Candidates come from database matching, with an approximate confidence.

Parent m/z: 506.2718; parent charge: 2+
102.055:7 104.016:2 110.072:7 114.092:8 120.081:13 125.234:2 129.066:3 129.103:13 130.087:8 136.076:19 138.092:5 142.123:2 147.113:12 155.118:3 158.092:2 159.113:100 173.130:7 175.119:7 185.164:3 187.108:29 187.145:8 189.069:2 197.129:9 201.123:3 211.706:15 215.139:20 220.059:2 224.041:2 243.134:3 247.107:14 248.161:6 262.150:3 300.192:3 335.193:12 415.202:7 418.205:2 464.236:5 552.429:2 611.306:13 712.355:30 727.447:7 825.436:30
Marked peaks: [(102.055, "immonium E"), (120.081, "immonium F"), (129.103, "y1-H2O"), (130.087, "y1-NH3"), (147.113, "y1"), (159.113, "a2"), (187.108, "b2"), (187.145, "internal IT-CO"), (197.129, "internal IT-H2O"), (215.139, "internal IT"), (248.161, "y2"), (300.192, "b3"), (335.193, "y3"), (464.236, "y4"), (611.306, "y5"), (712.355, "y6"), (825.436, "y7")]
Putative peptide: SVITFESTK
Probability correct: 0.99
Modifications: none
Chemical formula: C45H74N10O16
Intensity explained: 70%
Cleavages seen: 7 of 8
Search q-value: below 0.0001
Protein match: Ribonuclease J2 (rnjB, O31760)

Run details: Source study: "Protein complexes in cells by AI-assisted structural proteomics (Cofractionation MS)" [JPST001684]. The sample derives from Bacillus subtilis subsp. subtilis str. 168. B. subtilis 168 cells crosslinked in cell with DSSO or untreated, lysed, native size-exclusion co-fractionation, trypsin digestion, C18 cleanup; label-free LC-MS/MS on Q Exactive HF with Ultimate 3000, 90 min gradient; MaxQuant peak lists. Conditions of this sample: strain: 168. Proteolysis was carried out with trypsin.